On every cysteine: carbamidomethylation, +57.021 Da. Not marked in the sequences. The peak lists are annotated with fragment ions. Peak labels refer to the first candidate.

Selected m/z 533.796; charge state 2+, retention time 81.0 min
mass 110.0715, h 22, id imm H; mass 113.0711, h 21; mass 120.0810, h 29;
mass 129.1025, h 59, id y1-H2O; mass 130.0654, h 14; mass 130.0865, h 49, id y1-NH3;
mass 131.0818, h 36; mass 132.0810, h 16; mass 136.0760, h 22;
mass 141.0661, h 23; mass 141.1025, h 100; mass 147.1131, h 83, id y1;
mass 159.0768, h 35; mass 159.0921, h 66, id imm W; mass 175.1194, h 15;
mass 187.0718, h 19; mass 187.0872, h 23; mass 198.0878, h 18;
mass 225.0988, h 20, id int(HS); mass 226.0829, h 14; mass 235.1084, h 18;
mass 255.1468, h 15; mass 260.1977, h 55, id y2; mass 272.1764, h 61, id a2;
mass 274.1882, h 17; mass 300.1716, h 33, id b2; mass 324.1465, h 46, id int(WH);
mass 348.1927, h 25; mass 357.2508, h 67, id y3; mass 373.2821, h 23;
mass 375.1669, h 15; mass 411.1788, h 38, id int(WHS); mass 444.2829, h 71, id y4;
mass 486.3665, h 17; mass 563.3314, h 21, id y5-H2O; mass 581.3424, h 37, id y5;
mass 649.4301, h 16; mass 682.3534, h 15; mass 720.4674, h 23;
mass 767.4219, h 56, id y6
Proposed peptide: LWWHSPLK
How sure: confident, 99%
Molecular formula: C54H75N13O10
Monoisotopic mass: 1065.5760 Da
Backbone bonds with an ion: 6 of 7
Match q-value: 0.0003
Protein: Peptidase, S9A/B/C family, catalytic domain protein (dap2, D5RCG9)
Organism: Fusobacterium nucleatum
Stretches of unproven order: L1-W2
Further peaks fit a co-eluting peptide: GTGEAYLLLK [z=2] - 159.08 is b2 | 373.28 is y3 | 486.37 is y4 | 649.43 is y5 | 720.47 is y6

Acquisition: Species: Fusobacterium nucleatum subsp. nucleatum ATCC 23726. Protein cleavage by trypsin. Mass spectrometer Orbitrap Fusion, fragmentation HCD.